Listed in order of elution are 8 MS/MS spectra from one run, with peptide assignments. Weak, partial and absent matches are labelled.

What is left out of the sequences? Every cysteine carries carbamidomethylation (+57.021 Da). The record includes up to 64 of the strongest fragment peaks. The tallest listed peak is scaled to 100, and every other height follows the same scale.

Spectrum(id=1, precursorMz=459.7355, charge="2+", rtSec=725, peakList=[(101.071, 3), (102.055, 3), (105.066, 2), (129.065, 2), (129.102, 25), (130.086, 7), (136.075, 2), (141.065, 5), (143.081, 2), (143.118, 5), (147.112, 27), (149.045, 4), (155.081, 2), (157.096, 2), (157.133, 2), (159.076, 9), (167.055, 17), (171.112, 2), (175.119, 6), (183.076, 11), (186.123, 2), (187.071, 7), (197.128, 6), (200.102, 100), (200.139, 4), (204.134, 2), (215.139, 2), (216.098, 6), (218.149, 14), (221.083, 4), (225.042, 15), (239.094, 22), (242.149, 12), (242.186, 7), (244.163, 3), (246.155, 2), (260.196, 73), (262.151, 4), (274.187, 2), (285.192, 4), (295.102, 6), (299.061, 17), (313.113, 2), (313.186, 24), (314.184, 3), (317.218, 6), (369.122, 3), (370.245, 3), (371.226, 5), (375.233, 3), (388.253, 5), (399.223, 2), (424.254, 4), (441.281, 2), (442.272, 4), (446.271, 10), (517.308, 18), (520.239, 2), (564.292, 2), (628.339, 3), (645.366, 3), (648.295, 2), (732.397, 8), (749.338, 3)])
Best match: GESQAAISR [fairly confident, 90%]
Chemical formula: C36H63N13O15
Bond coverage: 7 of 8
Order taken from the database: G1-E2
Peak identities: Q immonium at 101.071, E immonium at 102.055, a(2) at 159.076, y(1) at 175.119, b(2) at 187.071, y(2) at 262.151, y(6)-H2O²⁺ at 314.184, y(3) at 375.233, y(4) at 446.271, y(5) at 517.308, y(6)-NH3 at 628.339, y(6) at 645.366, y(7) at 732.397

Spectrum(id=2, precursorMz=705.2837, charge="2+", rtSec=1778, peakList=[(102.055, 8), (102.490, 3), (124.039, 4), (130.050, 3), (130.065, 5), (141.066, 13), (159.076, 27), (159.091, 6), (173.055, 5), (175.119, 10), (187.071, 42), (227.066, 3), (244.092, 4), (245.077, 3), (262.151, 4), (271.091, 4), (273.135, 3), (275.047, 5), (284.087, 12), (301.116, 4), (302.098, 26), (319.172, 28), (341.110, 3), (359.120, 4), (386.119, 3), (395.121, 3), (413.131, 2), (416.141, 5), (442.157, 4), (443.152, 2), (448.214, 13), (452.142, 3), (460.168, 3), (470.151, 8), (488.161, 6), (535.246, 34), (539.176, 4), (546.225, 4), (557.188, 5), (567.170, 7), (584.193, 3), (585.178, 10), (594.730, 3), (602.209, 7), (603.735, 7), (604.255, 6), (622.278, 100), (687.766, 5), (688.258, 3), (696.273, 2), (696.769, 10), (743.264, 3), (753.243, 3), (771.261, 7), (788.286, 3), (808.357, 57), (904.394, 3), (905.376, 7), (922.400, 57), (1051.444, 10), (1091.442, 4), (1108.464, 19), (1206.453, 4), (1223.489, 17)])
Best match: GEDGENWSSEGSR [confident, 99%]
Chemical formula: C55H80N18O26
Bond coverage: 11 of 12
Order taken from the database: G1-E2
Peak identities: E immonium at 102.055, a(2) at 159.076, W immonium at 159.091, int(DG) at 173.055, y(1) at 175.119, b(2) at 187.071, int(ED-H2O) at 227.066, int(EN) at 244.092, int(ED) at 245.077, y(2) at 262.151, b(3)-H2O at 284.087, int(GEN) at 301.116, b(3) at 302.098, y(3) at 319.172, b(4)-H2O at 341.110, b(4) at 359.120, int(DGEN) at 416.141, y(4) at 448.214, a(5) at 460.168, b(5)-H2O at 470.151, b(5) at 488.161, y(5) at 535.246, y(10)-NH3²⁺ at 546.225, b(6)-H2O at 584.193, b(6)-NH3 at 585.178, b(6) at 602.209, y(11)-NH3²⁺ at 603.735, y(6) at 622.278, p-H2O²⁺ at 696.273, p-NH3²⁺ at 696.769, b(7)-NH3 at 771.261, b(7) at 788.286, y(7) at 808.357, y(8)-H2O at 904.394, y(8)-NH3 at 905.376, y(8) at 922.400, y(9) at 1051.444, y(10)-NH3 at 1091.442, y(10) at 1108.464, y(11)-NH3 at 1206.453, y(11) at 1223.489

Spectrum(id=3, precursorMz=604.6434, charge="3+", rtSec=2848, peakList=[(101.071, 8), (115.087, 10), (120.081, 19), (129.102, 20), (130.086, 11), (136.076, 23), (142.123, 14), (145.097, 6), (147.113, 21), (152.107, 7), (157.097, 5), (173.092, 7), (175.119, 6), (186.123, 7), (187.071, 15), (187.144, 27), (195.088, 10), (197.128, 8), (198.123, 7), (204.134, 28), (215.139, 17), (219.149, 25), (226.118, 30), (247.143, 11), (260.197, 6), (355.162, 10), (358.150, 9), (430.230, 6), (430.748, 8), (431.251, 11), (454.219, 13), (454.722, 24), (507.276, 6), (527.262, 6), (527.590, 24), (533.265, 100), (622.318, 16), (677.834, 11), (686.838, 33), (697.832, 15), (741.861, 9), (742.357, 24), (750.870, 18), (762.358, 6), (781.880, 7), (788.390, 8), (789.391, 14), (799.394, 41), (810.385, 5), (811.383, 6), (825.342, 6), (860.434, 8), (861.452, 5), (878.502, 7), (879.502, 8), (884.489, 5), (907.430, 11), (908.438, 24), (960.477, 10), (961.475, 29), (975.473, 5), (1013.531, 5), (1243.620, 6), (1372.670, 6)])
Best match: LTPQETEENLRAPEGK [confident, 99%]
Chemical formula: C76H126N22O29
Bond coverage: 9 of 15
Order taken from the database: L1-T2, T6-E7, N9-A12, P13-E14
Peak identities: Q immonium at 101.071, y(1)-H2O at 129.102, y(1)-NH3 at 130.086, y(1) at 147.113, y(2)-H2O at 186.123, a(2) at 187.144, b(2)-H2O at 197.128, y(2) at 204.134, b(2) at 215.139, int(PQE) at 355.162, y(4) at 430.230, y(9)²⁺ at 507.276, y(14)³⁺ at 533.265, y(11)²⁺ at 622.318, y(12)-H2O²⁺ at 677.834, y(12)²⁺ at 686.838, y(13)-H2O²⁺ at 741.861, y(13)-NH3²⁺ at 742.357, y(13)²⁺ at 750.870, y(8) at 884.489, y(9) at 1013.531, y(11) at 1243.620, y(12) at 1372.670

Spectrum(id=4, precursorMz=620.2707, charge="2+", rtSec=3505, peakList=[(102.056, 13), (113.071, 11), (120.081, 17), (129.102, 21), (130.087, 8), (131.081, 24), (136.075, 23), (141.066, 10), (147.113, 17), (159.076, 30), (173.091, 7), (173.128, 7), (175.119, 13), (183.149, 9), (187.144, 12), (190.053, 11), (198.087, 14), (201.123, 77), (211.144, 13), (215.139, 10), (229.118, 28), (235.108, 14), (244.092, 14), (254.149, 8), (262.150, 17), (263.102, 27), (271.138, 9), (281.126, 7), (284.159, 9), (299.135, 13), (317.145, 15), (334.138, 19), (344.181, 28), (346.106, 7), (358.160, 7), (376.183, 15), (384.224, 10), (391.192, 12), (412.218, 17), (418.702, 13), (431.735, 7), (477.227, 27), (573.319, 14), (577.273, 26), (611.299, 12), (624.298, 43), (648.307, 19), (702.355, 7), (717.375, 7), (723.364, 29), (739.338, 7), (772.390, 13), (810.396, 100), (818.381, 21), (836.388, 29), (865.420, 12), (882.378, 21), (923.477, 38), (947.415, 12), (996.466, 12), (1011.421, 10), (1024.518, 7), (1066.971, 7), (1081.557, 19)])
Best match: DLESM[+15.9949]AWESR [confident, 99%]
Chemical formula: C51H78N14O20S
Bond coverage: 7 of 9
Order taken from the database: D1-L2, S4-M5
Peak identities: E immonium at 102.056, y(1) at 175.119, a(2) at 201.123, b(2) at 229.118, y(2) at 262.150, b(3) at 358.160, y(3) at 391.192, y(4) at 577.273, y(5) at 648.307, y(7)-CH4SO at 818.381, y(7) at 882.378, y(8)-CH4SO at 947.415, y(8) at 1011.421

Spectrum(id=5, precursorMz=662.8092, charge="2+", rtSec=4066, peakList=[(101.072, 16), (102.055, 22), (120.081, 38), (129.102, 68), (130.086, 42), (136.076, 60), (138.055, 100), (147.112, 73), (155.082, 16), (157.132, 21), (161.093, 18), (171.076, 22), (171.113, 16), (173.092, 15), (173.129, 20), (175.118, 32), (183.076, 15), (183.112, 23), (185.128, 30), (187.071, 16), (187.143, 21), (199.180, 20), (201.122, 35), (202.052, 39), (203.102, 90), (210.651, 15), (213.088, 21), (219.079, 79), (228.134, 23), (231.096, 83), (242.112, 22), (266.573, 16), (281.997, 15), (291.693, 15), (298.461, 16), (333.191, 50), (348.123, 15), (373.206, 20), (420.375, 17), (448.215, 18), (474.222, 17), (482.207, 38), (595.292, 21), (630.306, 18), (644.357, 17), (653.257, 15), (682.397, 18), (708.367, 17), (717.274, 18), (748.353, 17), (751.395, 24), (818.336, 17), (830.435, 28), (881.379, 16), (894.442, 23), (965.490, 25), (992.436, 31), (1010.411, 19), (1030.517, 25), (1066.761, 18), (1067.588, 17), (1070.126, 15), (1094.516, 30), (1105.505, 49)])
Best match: TEEAGELLGMM[+15.9949]K [tentative, 55%]; alternatively TEEAGELLGM[+15.9949]MK [tentative, 45%]
Peak identities under the best match: E immonium at 102.055, y(1)-H2O at 129.102, y(1)-NH3 at 130.086, y(1) at 147.112, a(2) at 203.102, b(2)-H2O at 213.088, b(2) at 231.096, y(4) at 482.207, y(5) at 595.292, y(6) at 708.367, y(8)-CH4SO at 830.435, y(8) at 894.442, y(10)-CH4SO at 1030.517, y(10) at 1094.516

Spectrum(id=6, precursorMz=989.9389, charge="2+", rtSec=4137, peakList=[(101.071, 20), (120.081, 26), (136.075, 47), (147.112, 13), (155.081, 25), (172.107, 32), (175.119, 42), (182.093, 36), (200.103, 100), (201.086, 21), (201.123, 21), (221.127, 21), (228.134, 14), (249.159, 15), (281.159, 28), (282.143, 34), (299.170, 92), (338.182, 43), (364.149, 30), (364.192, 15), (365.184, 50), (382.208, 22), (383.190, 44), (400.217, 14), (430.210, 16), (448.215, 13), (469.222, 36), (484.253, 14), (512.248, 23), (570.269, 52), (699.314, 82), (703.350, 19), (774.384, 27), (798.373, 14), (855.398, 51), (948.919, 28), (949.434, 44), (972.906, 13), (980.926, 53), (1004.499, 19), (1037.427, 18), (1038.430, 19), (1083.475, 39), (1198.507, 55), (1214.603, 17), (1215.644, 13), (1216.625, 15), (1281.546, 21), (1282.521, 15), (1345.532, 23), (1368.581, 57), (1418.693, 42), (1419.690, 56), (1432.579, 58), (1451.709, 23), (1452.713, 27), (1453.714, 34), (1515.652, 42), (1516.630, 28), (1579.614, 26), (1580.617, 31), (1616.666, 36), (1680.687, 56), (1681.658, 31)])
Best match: QAVTFSM[+15.9949]DNNGVETMYR [confident, 99%]
Chemical formula: C82H127N23O30S2
Bond coverage: 14 of 16
Order taken from the database: Q1-A2
Peak identities: a(1) at 101.071, F immonium at 120.081, Y immonium at 136.075, a(2) at 172.107, y(1) at 175.119, b(2)-H2O at 182.093, b(2) at 200.103, int(VT) at 201.123, b(3)-H2O at 281.159, b(3)-NH3 at 282.143, b(3) at 299.170, y(2) at 338.182, b(4)-H2O at 382.208, b(4)-NH3 at 383.190, b(4) at 400.217, y(3) at 469.222, y(4) at 570.269, y(5) at 699.314, y(6) at 798.373, y(7) at 855.398, p-H2O²⁺ at 980.926, y(9) at 1083.475, y(10) at 1198.507, y(11)-CH4SO at 1281.546, y(11) at 1345.532, y(12)-CH4SO at 1368.581, y(12) at 1432.579, y(13)-CH4SO at 1515.652, y(14) at 1680.687

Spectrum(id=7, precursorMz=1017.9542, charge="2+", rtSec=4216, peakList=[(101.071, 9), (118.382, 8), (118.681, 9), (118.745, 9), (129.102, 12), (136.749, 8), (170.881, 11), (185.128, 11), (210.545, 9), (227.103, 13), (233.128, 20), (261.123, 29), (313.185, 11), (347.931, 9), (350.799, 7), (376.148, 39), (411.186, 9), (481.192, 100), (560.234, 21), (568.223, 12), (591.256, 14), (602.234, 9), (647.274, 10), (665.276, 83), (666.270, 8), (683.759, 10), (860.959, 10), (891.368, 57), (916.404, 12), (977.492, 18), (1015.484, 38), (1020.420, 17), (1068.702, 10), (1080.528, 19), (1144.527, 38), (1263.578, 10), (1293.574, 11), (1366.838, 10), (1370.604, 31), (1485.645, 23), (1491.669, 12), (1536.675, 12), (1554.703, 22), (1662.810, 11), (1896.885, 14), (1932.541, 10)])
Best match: WKM[+15.9949]EPVEVEPEPSPYDS [fairly confident, 90%]
Chemical formula: C91H131N19O32S
Bond coverage: 6 of 16
Order taken from the database: W1-E4, P5-V8, P10-E11, P14-S17
Peak identities: int(EP) at 227.103, int(PY-CO) at 233.128, int(PY) at 261.123, int(PYD) at 376.148, int(PEPS) at 411.186, y(4) at 481.192, int(PSPYD) at 560.234, y(5) at 568.223, b(4) at 591.256, y(6) at 665.276, y(8) at 891.368, y(16)-NH3²⁺ at 916.404, b(8) at 1015.484, y(9) at 1020.420, b(9)-CH4SO at 1080.528, b(9) at 1144.527, b(13) at 1554.703

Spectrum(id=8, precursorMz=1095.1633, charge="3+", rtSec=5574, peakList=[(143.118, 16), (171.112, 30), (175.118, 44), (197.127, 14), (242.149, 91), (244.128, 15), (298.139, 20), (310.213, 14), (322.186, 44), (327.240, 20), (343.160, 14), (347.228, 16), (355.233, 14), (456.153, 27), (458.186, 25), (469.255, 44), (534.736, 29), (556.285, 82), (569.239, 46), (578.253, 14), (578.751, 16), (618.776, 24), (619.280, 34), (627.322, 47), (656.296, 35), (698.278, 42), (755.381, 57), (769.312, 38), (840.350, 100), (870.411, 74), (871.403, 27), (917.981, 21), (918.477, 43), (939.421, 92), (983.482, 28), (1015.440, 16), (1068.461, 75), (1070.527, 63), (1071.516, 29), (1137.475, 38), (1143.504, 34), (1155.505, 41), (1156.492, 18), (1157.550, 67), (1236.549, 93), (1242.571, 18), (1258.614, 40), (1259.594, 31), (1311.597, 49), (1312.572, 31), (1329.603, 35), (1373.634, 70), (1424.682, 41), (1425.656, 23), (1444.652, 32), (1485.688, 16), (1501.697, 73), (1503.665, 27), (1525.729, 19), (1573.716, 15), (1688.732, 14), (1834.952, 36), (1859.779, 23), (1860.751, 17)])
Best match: [+42.0106]-M[+15.9949]EHIEAAVESVGLGDDAGADTSSLDQASFFR [confident, 99%]
Chemical formula: C138H211N37O54S
Bond coverage: 25 of 30
Order taken from the database: M1-H3, G14-A17
Peak identities: int(AV-CO) at 143.118, int(AV) at 171.112, y(1) at 175.118, int(AAV) at 242.149, int(SVG) at 244.128, y(2) at 322.186, int(GLGD) at 343.160, b(3) at 456.153, y(3) at 469.255, b(9)²⁺ at 534.736, y(4) at 556.285, b(4) at 569.239, b(10)²⁺ at 578.253, b(10)²⁺ 13C at 578.751, b(11)-H2O²⁺ at 618.776, b(11)-H2O²⁺ 13C at 619.280, y(5) at 627.322, b(12)²⁺ at 656.296, b(5) at 698.278, y(6) at 755.381, b(6) at 769.312, b(7) at 840.350, y(7) at 870.411, b(8) at 939.421, y(8) at 983.482, y(20)²⁺ at 1015.440, b(9) at 1068.461, y(9) at 1070.527, b(10)-H2O at 1137.475, b(10) at 1155.505, y(10) at 1157.550, b(11)-H2O at 1236.549, y(11) at 1258.614, b(12) at 1311.597, y(12) at 1373.634, b(13) at 1424.682, y(13) at 1444.652, y(14) at 1501.697, y(18) at 1859.779

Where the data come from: The sample under study is from Marchantia polymorpha. Sample conditions: run type: fraction series; material: thallus with rhizoids; pooled conditions: Tak-1, Tak-2, Mpfer-1, Mpmri-1; extract: strong cation exchange fractionation; fraction: SCX fraction 5. The sample was digested using trypsin. Run on Q Exactive Plus, fragmented with HCD.